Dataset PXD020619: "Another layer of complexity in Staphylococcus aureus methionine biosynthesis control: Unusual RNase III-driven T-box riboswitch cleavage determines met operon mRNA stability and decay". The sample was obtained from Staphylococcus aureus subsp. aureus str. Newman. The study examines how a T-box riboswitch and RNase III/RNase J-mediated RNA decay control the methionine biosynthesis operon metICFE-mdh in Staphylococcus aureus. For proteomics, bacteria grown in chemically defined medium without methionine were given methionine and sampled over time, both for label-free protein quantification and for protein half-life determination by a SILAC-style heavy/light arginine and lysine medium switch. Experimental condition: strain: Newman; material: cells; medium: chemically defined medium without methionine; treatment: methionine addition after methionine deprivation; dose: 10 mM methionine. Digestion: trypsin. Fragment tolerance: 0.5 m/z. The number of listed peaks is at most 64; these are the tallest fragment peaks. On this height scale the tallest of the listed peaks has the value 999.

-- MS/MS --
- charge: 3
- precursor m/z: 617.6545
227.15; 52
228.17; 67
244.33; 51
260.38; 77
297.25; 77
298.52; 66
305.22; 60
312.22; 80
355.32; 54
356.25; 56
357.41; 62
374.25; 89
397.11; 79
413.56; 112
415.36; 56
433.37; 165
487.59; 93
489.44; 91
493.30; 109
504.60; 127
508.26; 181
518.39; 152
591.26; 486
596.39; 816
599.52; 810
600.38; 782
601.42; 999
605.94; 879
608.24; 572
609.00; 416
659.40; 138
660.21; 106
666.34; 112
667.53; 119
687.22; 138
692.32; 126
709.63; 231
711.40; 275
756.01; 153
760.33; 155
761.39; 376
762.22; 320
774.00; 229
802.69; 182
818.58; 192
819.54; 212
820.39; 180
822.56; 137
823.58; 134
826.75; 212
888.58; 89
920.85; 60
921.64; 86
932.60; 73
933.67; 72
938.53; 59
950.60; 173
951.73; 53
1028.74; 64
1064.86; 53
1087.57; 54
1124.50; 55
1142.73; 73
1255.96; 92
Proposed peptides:
1. KINELLDSDNLYQSAK 99%
Mods: none; Elemental formula: C80H131N21O29; Theoretical neutral mass: 1849.9422 Da; Precursor mass error: -0.3 ppm; Share of listed intensity explained: 20%; Bond coverage: 9 of 15; Observed mass: 1849.942 Da
Peak labels:
305.22  y3
355.32  y6(2+)
356.25  b3
415.36  y4-H2O
433.37  y4
596.39  y5
709.63  y6
711.40  b6
774.00  b13(2+)
826.75  b7
938.53  y8
1028.74  b9
1142.73  b10
1255.96  b11